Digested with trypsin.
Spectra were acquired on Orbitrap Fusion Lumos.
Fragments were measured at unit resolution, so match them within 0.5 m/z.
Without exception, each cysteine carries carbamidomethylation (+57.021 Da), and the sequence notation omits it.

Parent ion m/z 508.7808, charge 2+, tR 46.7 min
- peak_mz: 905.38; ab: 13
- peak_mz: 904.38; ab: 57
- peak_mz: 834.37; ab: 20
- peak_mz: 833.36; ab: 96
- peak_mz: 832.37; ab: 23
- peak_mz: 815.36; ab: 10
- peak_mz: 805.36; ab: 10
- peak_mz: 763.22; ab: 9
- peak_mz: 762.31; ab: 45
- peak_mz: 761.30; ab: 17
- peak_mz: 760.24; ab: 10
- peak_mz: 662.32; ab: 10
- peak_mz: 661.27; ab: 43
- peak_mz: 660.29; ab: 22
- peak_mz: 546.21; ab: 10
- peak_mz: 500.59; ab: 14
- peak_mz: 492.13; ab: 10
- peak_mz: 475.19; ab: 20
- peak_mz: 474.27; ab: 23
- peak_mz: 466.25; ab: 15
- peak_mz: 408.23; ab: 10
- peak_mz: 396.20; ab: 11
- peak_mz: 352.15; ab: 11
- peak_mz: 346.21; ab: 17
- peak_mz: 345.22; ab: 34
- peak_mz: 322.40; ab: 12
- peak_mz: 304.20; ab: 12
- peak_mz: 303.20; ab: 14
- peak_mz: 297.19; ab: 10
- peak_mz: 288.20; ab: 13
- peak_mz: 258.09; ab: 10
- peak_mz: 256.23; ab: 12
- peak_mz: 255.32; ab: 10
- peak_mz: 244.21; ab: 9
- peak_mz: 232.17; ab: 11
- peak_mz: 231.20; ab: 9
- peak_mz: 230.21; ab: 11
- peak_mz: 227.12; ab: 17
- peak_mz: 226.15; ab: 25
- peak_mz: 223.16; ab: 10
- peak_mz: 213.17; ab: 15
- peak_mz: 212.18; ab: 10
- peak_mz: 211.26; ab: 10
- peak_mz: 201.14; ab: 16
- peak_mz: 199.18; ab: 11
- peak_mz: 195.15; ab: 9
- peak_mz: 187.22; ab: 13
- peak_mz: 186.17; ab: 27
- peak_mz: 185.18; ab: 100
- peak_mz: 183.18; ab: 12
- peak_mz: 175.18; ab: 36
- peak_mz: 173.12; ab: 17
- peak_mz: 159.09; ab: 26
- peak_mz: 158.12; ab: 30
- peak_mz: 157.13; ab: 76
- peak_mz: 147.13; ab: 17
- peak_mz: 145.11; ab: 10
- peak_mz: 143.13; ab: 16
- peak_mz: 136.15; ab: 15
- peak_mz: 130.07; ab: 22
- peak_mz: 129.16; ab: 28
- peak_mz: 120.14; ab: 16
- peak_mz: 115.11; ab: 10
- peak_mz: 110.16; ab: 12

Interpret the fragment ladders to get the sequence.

The precursor ion (m/z 508.7808, charge 2+) has a neutral mass of 1015.547 Da.

y series, read from the C-terminus, beginning at water plus a proton (19.018):
y1 175.18: +156.16 = R
y2 288.20: +113.02 = L/I
y3 345.22: +57.02 = G
y4 474.27: +129.05 = E
y5 660.29: +186.02 = W
y6 761.30: +101.01 = T
y7 832.37: +71.07 = A
The last y ion falls 184.18 short of MH+, which corresponds to maybe A + L/I, or P + S; order not shown

Take a proton (1.007) as the start and read the b series from the N-terminus:
b2 185.18: +184.17 = maybe A + L/I, or P + S; order not shown
b3 256.23: +71.05 = A

What the steps support is {184.17}ATWEGLR; they leave the rest open. I and L are not distinguished.

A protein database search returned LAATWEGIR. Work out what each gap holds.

184.17: LA, 184.121 by calculation
Its calculated mass is 1015.545 Da, and the precursor gives 1015.547.

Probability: 99%
Fragment annotation:
y1	175.18
y2	288.20
y3	345.22
y4	474.27
y5	660.29
y6	761.30
y7	832.37
b2	185.18
b3	256.23
a2	157.13